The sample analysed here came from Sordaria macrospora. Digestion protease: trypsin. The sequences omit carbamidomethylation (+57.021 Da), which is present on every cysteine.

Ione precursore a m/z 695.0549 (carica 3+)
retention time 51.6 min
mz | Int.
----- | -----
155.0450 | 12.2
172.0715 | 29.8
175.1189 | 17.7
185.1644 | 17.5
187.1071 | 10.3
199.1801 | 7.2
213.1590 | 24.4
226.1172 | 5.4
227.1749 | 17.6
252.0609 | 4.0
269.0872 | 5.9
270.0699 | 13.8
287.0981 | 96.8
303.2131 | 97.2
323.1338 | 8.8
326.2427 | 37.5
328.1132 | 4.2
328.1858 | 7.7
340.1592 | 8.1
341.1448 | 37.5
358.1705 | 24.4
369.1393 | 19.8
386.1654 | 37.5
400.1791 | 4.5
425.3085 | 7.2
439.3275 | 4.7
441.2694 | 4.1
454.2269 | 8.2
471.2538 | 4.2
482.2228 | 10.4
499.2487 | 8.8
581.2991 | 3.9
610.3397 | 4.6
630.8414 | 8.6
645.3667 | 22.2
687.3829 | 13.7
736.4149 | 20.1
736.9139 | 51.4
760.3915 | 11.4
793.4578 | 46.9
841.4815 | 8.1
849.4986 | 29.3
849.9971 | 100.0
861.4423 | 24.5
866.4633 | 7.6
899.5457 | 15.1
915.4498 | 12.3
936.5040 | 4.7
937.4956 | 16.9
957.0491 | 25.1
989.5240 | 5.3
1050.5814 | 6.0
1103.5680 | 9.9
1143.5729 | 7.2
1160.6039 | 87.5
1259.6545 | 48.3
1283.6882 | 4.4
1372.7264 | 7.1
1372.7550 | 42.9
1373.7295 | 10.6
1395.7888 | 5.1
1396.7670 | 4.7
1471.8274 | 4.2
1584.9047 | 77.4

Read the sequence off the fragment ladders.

The 3+ precursor ion, m/z 695.0549, has neutral mass 2082.143 Da.

y series read C-terminus first; origin at water plus a proton (19.018):
y1 175.1189: +156.1011 = R
y2 303.2131: +128.0942 = K
y ion 645.3667: +342.1536 = a gap that this step does not resolve
y ion 760.3915: +115.0248 = D
y ion 861.4423: +101.0508 = T
y ion 989.5240: +128.0817 = K
y ion 1103.5680: +114.0440 = N
y ion 1160.6039: +57.0359 = G
y ion 1259.6545: +99.0506 = V
y ion 1372.7550: +113.1005 = L/I
y ion 1471.8274: +99.0724 = V
y ion 1584.9047: +113.0773 = L/I
From the final y ion to the full peptide (MH+): 498.25 = a gap that this step does not resolve

b-ion series, N-terminus onward, starting at 1.007 (a proton):
b2 172.0715: +171.0642 = maybe G + N; order not shown
b3 287.0981: +115.0266 = D
b4 386.1654: +99.0673 = V
b5 499.2487: +113.0833 = L/I

These singly charged ions give only part of the sequence: {171.0642}DVLLVLVGNKTD{342.1536}KR. Read L as L or I.

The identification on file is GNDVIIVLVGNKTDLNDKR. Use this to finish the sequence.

GN weighs 171.064, for the gap of 171.0642.
LND weighs 342.154, for the gap of 342.1536.
Total: 2082.143 Da calculated, 2082.143 Da from the precursor.

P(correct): 99%
Peak identities: b2-NH3 at 155.05, b2 at 172.07, y1 at 175.12, int(VI-CO) at 185.16, int(II-CO) at 199.18, int(VI) at 213.16, int(II) at 227.17, b3-H2O at 269.09, b3-NH3 at 270.07, b3 at 287.10, y2 at 303.21, int(VII) at 326.24, int(DVI) at 328.19, a4 at 358.17, b4-NH3 at 369.14, b4 at 386.17, int(VIIV) at 425.31, int(IIVL) at 439.33, int(DVII) at 441.27, a5 at 471.25, b5-NH3 at 482.22, b5 at 499.25, y5 at 645.37, y13(2+) at 736.41, y6 at 760.39, y15(2+) at 849.50, y7 at 861.44, y8 at 989.52, y9 at 1103.57, y10-NH3 at 1143.57, y10 at 1160.60, y11 at 1259.65, y12 at 1372.76, y13 at 1471.83, y14 at 1584.90